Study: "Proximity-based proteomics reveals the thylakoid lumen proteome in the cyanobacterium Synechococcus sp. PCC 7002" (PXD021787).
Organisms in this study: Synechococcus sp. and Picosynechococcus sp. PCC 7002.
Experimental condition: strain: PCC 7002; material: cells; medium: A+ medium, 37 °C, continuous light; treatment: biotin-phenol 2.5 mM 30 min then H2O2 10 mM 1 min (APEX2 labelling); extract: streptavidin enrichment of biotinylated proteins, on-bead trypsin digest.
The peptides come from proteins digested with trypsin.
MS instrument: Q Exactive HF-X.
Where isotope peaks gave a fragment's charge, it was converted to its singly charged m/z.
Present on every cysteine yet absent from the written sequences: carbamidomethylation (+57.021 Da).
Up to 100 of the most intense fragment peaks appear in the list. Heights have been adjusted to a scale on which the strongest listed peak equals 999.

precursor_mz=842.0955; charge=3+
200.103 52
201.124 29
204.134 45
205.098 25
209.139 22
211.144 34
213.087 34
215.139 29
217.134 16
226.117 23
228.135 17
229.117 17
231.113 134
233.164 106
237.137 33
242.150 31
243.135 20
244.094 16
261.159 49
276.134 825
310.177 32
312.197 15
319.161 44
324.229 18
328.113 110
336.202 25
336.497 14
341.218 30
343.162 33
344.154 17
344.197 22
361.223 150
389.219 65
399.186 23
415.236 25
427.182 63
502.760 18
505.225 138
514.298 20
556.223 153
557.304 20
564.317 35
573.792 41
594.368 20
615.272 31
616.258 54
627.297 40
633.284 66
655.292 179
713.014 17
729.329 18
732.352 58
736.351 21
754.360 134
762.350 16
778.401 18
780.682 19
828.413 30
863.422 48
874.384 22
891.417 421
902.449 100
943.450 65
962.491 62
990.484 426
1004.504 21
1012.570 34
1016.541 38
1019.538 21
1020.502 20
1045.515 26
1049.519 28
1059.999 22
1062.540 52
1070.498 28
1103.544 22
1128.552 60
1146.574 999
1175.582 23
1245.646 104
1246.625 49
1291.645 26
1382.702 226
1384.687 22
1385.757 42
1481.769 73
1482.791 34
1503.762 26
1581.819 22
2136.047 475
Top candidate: AGFLPDDVEVVHVPFGLVQGEDGK, confident, 99%
Modified residues: none | Precursor error: +0.0 ppm | Matched intensity: 65% | Backbone bonds with an ion: 14 of 23 | Neutral mass: 2523.265 Da | Order taken from the database: A1-F3, P5-D6, D7-V10, G16-L17, G20-E21, G23-K24
Annotated peaks: 201.124 [internal VE-CO], 204.134 [y2], 205.098 [internal GF], 211.144 [internal LP], 213.087 [internal PD], 228.135 [internal VQ], 229.117 [internal VE], 233.164 [internal FL-CO], 261.159 [internal FL], 276.134 [b3], 319.161 [y3], 328.113 [internal PDD], 336.202 [internal VVH], 341.218 [internal LVQ], 344.197 [internal VPF], 361.223 [a4], 389.219 [b4], 427.182 [internal PDDV], 505.225 [y5], 514.298 [internal PFGLV], 556.223 [internal PDDVE], 573.792 [y11²⁺], 615.272 [y6-H2O], 616.258 [y6-NH3], 633.284 [y6], 655.292 [internal PDDVEV], 732.352 [y7], 828.413 [y8-NH3], 902.449 [y9], 962.491 [y18²⁺], 1049.519 [y10], 1128.552 [y11-H2O], 1146.574 [y11], 1245.646 [y12], 1382.702 [y13], 1481.769 [y14], 2136.047 [y20]